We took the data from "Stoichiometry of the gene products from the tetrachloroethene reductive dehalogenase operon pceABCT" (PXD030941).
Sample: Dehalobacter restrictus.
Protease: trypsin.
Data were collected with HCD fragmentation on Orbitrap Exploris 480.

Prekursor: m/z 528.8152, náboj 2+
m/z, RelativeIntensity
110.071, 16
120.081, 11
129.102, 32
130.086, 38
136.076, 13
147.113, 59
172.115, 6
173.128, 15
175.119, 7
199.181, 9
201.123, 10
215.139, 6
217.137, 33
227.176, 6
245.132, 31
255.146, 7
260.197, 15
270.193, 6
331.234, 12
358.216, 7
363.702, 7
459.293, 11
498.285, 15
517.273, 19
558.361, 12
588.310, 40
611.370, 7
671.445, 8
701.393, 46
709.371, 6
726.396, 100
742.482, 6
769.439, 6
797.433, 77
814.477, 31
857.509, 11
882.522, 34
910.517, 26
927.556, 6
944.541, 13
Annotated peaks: 147.113 y1+ | 260.197 y2+ | 331.234 y3+ | 270.193 b2+ | 498.285 b4+ | 611.370 b5+ | 726.396 b6+ | 363.702 b6++ | 797.433 b7+ | 910.517 b8+ | 129.102 y1-H2O+ | 130.086 y1-NH3+ | 709.371 b6-NH3+ | 769.439 a7+ | 882.522 a8+ | 217.137 internal-ML-CO | 245.132 internal-ML
Sequence: RLPMLDAIK
Match probability: 99%
Modified residues: none
Theoretical neutral mass: 1055.6161 Da
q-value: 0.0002
Source protein: Lysine--tRNA ligase (lysS, A0A857DGK2)
Position in protein: 310-318
Measured neutral mass: 1055.616 Da